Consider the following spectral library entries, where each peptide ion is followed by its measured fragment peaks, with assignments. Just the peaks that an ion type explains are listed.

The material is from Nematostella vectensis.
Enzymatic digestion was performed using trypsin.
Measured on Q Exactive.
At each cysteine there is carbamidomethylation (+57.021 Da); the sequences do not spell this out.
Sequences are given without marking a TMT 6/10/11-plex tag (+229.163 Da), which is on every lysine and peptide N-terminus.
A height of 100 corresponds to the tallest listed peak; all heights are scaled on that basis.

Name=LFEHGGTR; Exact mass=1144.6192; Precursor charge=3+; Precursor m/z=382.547
m/e          int %        Annotation
102.055      11           imm(E)
110.071      100          imm(H)
112.087      4            imm(R-17)
120.081      18           imm(F)
158.092      6            y1-17
175.118      15           y1
195.087      3            internal HG
230.169      15           cleaved tag
249.097      2            internal EH-18
259.139      3            y2-17
267.108      1            internal EH
276.166      1            y2
315.258      8            a1
316.161      2            y3-17
333.187      6            y3
343.253      27           b1
369.709      1            b4-18^2
372.198      1            y4-18
373.182      4            y4-17
390.208      49           y4
462.326      5            a2
490.321      24           b2
527.267      24           y5
591.368      12           a3
619.363      25           b3
638.298      3            y6-18
656.309      2            y6
728.426      1            a4
756.421      4            b4
803.377      4            y7
870.465      1            b6
ID confidence: 99%

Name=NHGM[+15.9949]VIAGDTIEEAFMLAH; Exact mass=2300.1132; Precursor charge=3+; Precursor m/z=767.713
m/e          int %        Annotation
102.055      3            imm(E)
104.053      2            imm(M)
110.071      15           imm(H)
120.081      11           imm(F)
156.076      31           y1
185.164      3            internal VI-28
187.144      4            internal TI-28
197.128      1            internal TI-18
201.087      1            internal EA
205.064      2            internal GM[+15.9949]
209.103      3            y2-18
213.159      1            internal VI
215.138      2            internal TI
217.081      2            internal DT
219.114      2            internal AF
227.113      16           y2
230.169      8            cleaved tag
231.096      1            internal EE-28
241.139      9            b2^2
244.093      1            internal AGD
256.092      2            internal GDT-18
259.091      2            internal EE
261.136      1            b3-17^2
274.102      2            internal GDT
279.115      2            internal FM
312.118      2            internal EEA-18
330.128      3            internal EEA
340.197      7            y3
344.213      4            b1
345.139      3            internal AGDT
348.154      3            internal EAF
350.152      2            internal AFM
357.175      2            internal IAGD
372.176      2            internal IEE
453.275      3            a2
471.237      4            y4
477.196      1            internal EEAF
481.270      5            b2
538.292      33           b3
618.304      3            y5
621.328      9            b4-64
685.327      100          b4
689.342      3            y6
720.396      12           b5-64
742.374      1            b12^2
756.400      42           a5
784.395      54           b5
818.382      2            y7
833.482      2            b6-64
869.484      15           a6
897.481      13           b6
904.520      1            b7-64
947.426      3            y8
968.516      5            b7
1025.543     2            b8
1140.561     6            b9
1223.601     6            b10-18
1612.788     1            b13
ID confidence: 99%

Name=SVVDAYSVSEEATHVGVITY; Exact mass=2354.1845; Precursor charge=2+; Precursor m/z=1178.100
m/e          int %        Annotation
110.071      100          imm(H)
136.075      12           imm(Y)
230.169      40           cleaved tag
256.165      4            internal VGV
317.201      7            b1
338.182      5            internal THV
346.123      9            internal SEE
388.274      7            a2
416.269      15           b2
515.337      11           b3
630.364      29           b4
701.401      17           b5
843.903      8            b14-18^2
852.912      7            b14^2
864.464      16           b6
930.951      13           b16^2
933.474      9            b7-18
951.490      9            b7
980.484      5            b17^2
1032.549     17           b8-18
1050.555     13           b8
1137.592     7            b9
1169.592     4            p-17^2
1248.622     4            b10-18
1249.619     5            b10-18 iso1
1266.629     6            b10
1395.653     4            b11
1466.710     5            b12
1491.732     4            y14
1549.737     9            b13-18
1567.736     9            b13
1803.872     6            b15
ID confidence: 99%

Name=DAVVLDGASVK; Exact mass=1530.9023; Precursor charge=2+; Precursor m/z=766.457
m/e          int %        Annotation
230.169      87           cleaved tag
345.195      42           b1
376.274      60           y1
388.238      18           a2
416.232      59           b2
475.342      12           y2
487.306      24           a3
515.300      84           b3
562.373      18           y3
586.374      8            a4
614.368      75           b4
633.408      7            y4
690.432      100          y5
699.456      3            a5
727.452      37           b5
757.449      10           p-18^2
787.448      4            y6-18
788.431      5            y6-17
805.457      66           y6
842.478      54           b6
899.498      6            b7
900.529      2            y7-18
918.542      34           y7
970.535      5            b8
1017.609     22           y8
1039.557     4            b9-18
1057.568     5            b9
1116.679     7            y9
1138.619     2            b10-18
1156.635     4            b10
1187.716     10           y10
ID confidence: 99%